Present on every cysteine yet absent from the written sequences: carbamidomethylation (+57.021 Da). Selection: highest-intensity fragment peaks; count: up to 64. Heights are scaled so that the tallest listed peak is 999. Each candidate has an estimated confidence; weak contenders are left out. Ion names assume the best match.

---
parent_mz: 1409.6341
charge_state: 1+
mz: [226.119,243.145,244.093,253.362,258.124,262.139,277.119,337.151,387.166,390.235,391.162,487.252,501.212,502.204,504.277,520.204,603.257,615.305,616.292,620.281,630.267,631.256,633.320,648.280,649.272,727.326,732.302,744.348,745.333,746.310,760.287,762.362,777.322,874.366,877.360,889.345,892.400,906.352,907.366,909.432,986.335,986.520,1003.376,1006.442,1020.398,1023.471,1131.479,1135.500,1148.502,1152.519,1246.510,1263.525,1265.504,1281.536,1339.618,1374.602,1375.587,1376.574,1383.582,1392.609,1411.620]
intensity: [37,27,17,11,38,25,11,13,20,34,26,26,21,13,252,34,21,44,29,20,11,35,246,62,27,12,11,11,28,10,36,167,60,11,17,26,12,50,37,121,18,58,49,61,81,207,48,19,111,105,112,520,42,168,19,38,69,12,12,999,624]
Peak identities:
mz,ion
1392.61,parent-NH3
1263.53,b10
504.28,y4
633.32,y5
1023.47,y8
762.36,y6
909.43,y7
1246.51,b10-NH3
1148.50,b9
1152.52,y9
1020.40,b8
648.28,b5
1006.44,y8-NH3
777.32,b6
1003.38,b8-NH3
1131.48,b9-NH3
615.31,y5-H2O
258.12,b2
760.29,b6-NH3
631.26,b5-NH3
390.24,y3
520.20,int(ENFE)
616.29,y5-NH3
745.33,y6-NH3
243.15,int(NK)
889.35,b7-NH3
391.16,int(ENF)
262.14,y2
501.21,b4
387.17,b3
620.28,a5
1135.50,y9-NH3
244.09,int(EN)
892.40,y7-NH3
744.35,y6-H2O
277.12,int(FE)
630.27,b5-H2O
Ranked matches:
1) AWENFEENKDK - 99%
Molecular formula: C62H88N16O22
Precursor mass error: +0.6 ppm
Intensity explained: 73%
Bonds covered: 9 of 10
From protein: Uncharacterized protein (NEMVEDRAFT_v1g248130, A7SYQ0)
Residues: 115-125
Organism: Nematostella vectensis
Observed mass: 1408.627 Da
Residues whose order the peaks leave open: A1-W2

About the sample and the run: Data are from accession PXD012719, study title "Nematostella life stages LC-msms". The sample material stems from Nematostella vectensis. Proteins were digested with trypsin. The experiment used Q Exactive as its mass spectrometer. Fragments with a clear isotope pattern were recalculated as singly charged ions.